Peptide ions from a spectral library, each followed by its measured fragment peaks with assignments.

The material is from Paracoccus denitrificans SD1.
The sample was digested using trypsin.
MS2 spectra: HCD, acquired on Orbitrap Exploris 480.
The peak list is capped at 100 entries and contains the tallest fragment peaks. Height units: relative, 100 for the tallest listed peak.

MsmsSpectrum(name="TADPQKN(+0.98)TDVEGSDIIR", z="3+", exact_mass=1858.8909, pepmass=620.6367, masses=[129.10, 130.09, 130.10, 136.08, 145.10, 147.11, 159.08, 159.09, 169.06, 170.04, 171.11, 173.09, 175.12, 183.15, 187.07, 187.11, 204.13, 214.08, 215.10, 223.11, 226.12, 236.52, 240.13, 242.15, 243.08, 244.09, 272.12, 275.17, 288.12, 288.20, 298.10, 323.13, 325.13, 338.19, 345.18, 345.81, 351.93, 353.12, 354.21, 401.29, 412.32, 421.19, 435.22, 469.24, 483.96, 486.72, 490.26, 505.23, 516.31, 541.25, 559.27, 570.29, 603.35, 618.32, 653.31, 660.37, 668.30, 674.34, 682.33, 685.31, 689.36, 690.35, 703.63, 726.33, 729.86, 738.37, 743.86, 756.35, 768.34, 771.40, 772.40, 784.38, 786.90, 789.41, 800.34, 811.37, 835.40, 836.42, 840.38, 844.41, 855.36, 875.43, 882.41, 888.47, 889.48, 896.39, 969.45, 972.43, 981.40, 1068.49, 1104.55, 1219.59, 1347.68], heights=[4.7, 4.6, 4.6, 7.4, 83.7, 4.0, 3.9, 4.6, 6.5, 3.6, 4.6, 73.0, 32.1, 4.9, 22.8, 6.3, 7.3, 4.6, 3.9, 3.5, 29.1, 3.5, 8.5, 5.7, 3.3, 6.1, 4.4, 5.6, 33.7, 16.1, 4.5, 3.9, 4.2, 3.6, 3.4, 3.2, 4.2, 7.0, 19.3, 21.3, 3.3, 5.9, 7.5, 7.1, 3.9, 4.1, 16.2, 3.6, 7.2, 4.7, 4.4, 5.0, 5.3, 9.0, 5.1, 100.0, 4.0, 6.5, 5.1, 25.6, 23.0, 5.0, 4.2, 4.1, 4.7, 4.6, 4.3, 4.0, 4.7, 6.2, 7.9, 7.4, 41.0, 75.4, 6.5, 15.0, 6.8, 4.5, 4.6, 4.9, 4.6, 6.4, 6.0, 5.5, 6.9, 15.9, 8.7, 31.9, 8.5, 6.7, 6.5, 20.9, 4.8], annotation=["", "", "", "", "a2", "", "internal-AD-CO", "", "", "", "", "b2", "y1", "", "internal-AD", "internal-DV-CO", "", "", "internal-DV", "", "internal-PQ", "", "", "", "", "", "", "", "b3", "y2", "", "", "", "", "internal-KN(+0.98)T", "", "", "", "internal-PQK", "y3", "", "", "", "internal-DPQK", "", "b9^2", "", "", "y4", "", "", "", "y5", "", "", "y6", "", "y12^2", "", "internal-PQKN(+0.98)TD", "", "", "", "", "y13-NH3^2", "y13^2", "", "b7", "", "y7-H2O", "", "", "y14^2", "y7", "", "", "y15-H2O^2", "", "", "y15^2", "", "", "", "y8", "", "", "", "b9", "", "", "y10", "y11", "y12"])
Conf.: 99%

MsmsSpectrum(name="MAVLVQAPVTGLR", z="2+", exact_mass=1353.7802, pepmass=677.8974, masses=[93.50, 97.36, 101.07, 102.06, 104.05, 110.07, 112.09, 115.09, 120.08, 129.07, 129.10, 130.10, 136.08, 143.12, 147.11, 155.08, 157.11, 158.09, 159.09, 171.11, 175.09, 175.12, 183.11, 183.15, 185.06, 185.13, 185.16, 186.12, 187.14, 191.12, 199.18, 200.10, 200.14, 201.12, 203.08, 211.12, 211.14, 213.16, 215.14, 228.15, 229.12, 230.08, 244.09, 249.12, 257.13, 259.14, 266.15, 274.16, 276.17, 282.33, 284.20, 299.17, 302.15, 316.17, 341.22, 344.20, 345.22, 383.26, 387.24, 388.23, 389.25, 401.22, 412.24, 415.24, 483.31, 511.30, 514.31, 552.32, 557.25, 623.35, 630.37, 634.37, 642.39, 658.37, 659.34, 713.43, 726.40, 770.42, 772.41, 773.41, 823.48, 824.47, 841.49, 881.45, 887.45, 888.44, 899.46, 901.49, 909.41, 940.56, 948.46, 1002.47, 1028.51, 1053.64, 1152.71, 1240.59, 1241.58, 1242.57, 1243.53, 1260.55], heights=[3.4, 3.3, 9.0, 14.1, 8.7, 14.9, 2.5, 3.0, 70.3, 3.2, 11.0, 2.7, 24.4, 11.3, 8.5, 2.8, 2.4, 2.7, 2.9, 15.4, 16.5, 34.2, 3.4, 6.9, 2.5, 2.8, 19.2, 2.7, 4.6, 4.1, 2.8, 2.9, 2.9, 3.8, 64.5, 15.3, 3.2, 21.0, 10.9, 11.7, 2.6, 4.5, 4.4, 2.9, 4.3, 3.3, 2.9, 2.9, 9.2, 2.6, 12.7, 2.9, 85.2, 3.2, 2.9, 2.6, 2.5, 3.7, 13.2, 10.8, 12.9, 2.9, 7.4, 34.6, 8.0, 15.2, 3.3, 28.9, 2.7, 29.8, 3.0, 4.0, 56.6, 17.7, 3.0, 50.1, 2.6, 34.4, 12.8, 8.5, 2.9, 14.9, 100.0, 3.9, 7.1, 12.9, 18.6, 4.4, 2.7, 70.3, 2.6, 4.1, 3.3, 35.2, 3.6, 3.5, 2.7, 3.8, 3.2, 9.3], annotation=["", "", "Q immonium", "", "M immonium", "", "R-NH3 immonium", "", "", "", "", "", "", "internal-AV-CO", "", "", "y1-H2O", "y1-NH3", "", "internal-AV", "a2", "y1", "internal-VT-H2O", "", "", "", "internal-VL-CO", "", "", "", "", "internal-QA", "", "internal-VT", "b2", "", "", "internal-VL", "", "", "", "", "", "", "", "", "", "a3", "", "", "internal-AVL", "internal-VQA", "b3", "", "internal-LVQ", "", "y3", "internal-AVLV", "a4", "", "", "", "y8-H2O^2", "b4", "", "", "b5", "", "", "", "", "", "y6", "", "", "y7", "", "", "", "", "y8-H2O", "y8-NH3", "y8", "", "", "", "", "", "", "y9", "", "", "", "y10", "y11", "", "", "", "", ""])
Conf.: 99%